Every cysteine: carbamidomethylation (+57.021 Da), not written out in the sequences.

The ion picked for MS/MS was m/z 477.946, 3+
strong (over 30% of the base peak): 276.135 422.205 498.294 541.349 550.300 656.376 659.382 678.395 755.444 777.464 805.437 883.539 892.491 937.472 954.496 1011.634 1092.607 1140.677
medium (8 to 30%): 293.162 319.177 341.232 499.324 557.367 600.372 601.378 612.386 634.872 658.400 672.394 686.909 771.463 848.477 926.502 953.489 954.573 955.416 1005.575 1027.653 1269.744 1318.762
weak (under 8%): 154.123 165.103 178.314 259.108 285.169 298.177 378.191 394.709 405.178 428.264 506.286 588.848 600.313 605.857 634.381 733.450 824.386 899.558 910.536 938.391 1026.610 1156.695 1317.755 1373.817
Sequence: FQEKKVDLSKPL (confidence 0.99)
PTMs: none; Elemental formula: C66H110N16O19; Bond coverage: 10 of 11; Residues the ladder does not order: K10-P11
Interpreted peaks: 892.491 (c7) | 550.300 (c4) | 1140.677 (z10) | 883.539 (z8) | 777.464 (c6) | 541.349 (z5) | 1092.607 (c9) | 659.382 (c11^2) | 656.376 (z6) | 678.395 (c5) | 276.135 (b2) | 1011.634 (z9) | 755.444 (z7) | 422.205 (c3) | 634.872 (z11^2) | 293.162 (c2) | 1027.653 (y9) | 1005.575 (c8) | 1269.744 (z11+H) | 557.367 (y5) | 341.232 (z3) | 771.463 (y7) | 672.394 (y6) | 428.264 (z4) | 1156.695 (y10) | 1317.755 (c11) | 899.558 (y8) | 259.108 (b2-NH3) | 165.103 (c1) | 405.178 (b3)

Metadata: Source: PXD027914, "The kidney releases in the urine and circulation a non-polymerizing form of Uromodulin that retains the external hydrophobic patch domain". Biological source: Homo sapiens. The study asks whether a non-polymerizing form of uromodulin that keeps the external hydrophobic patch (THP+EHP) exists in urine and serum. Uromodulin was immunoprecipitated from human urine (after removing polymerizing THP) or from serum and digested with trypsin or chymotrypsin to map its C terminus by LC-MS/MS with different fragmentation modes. Conditions of this sample: method: Orbitrap Fusion Lumos, chymotrypsin digest, EThcD. The sample was digested using chymotrypsin. Tandem mass spectra were obtained by EThcD.